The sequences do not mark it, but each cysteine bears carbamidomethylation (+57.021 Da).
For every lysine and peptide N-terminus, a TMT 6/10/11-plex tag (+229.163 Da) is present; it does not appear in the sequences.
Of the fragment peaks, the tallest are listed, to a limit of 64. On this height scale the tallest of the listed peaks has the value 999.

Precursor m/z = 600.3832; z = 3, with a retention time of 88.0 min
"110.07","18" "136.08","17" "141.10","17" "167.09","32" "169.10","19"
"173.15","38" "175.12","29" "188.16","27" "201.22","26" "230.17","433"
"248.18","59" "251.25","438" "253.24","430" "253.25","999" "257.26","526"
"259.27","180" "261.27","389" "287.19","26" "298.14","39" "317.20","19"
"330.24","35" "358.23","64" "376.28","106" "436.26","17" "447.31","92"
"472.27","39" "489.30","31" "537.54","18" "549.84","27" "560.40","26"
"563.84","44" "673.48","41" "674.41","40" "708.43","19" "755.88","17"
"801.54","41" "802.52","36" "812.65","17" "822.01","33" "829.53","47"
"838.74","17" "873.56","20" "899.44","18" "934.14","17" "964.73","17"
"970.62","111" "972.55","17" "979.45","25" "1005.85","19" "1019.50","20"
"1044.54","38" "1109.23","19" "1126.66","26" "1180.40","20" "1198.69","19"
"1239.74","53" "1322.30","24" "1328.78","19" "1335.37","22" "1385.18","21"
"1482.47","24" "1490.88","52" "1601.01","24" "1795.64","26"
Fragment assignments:
- 376.28: y1+ +K
- 447.31: y2+ +A
- 560.40: y3+ +I
- 673.48: y4+ +L
- 802.52: y5+ +E
- 873.56: y6+ +A
- 970.62: y7+ +P
- 358.23: b1+ +Q
- 472.27: b2+ +N
- 829.53: b3+ +K
- 1126.66: b6+ +PAE
- 563.84: b6++
- 1239.74: b7+ +L
- 330.24: a1+
- 801.54: a3+
- 230.17: intact tag
Best match: QNKPAELIAK - very likely, 90%
PTMs: only the fixed ones | Chemical formula: C73[13C]12H146N17[15N]3O21 | Calculated monoisotopic mass: 1798.1285 Da | Error: -0.4 ppm | Intensity explained: 23% | From protein: Cullin 4 (MGAL_10B003390, A0A8B6EKH9) | Protein's organism: Mytilus galloprovincialis | Neutral mass: 1798.128 Da | Order taken from the database: none

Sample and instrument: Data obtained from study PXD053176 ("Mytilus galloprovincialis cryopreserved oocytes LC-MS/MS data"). The sample material stems from Mytilus galloprovincialis. Sample conditions: material: oocytes; multiplexed conditions: seawater control, DMSO 1.5 M, ethylene glycol 1.5 M, each cryoprotectant with flash freezing or monitored slow freezing; fraction: 6. enzyme=trypsin. Instrument for these spectra: LTQ Orbitrap Elite.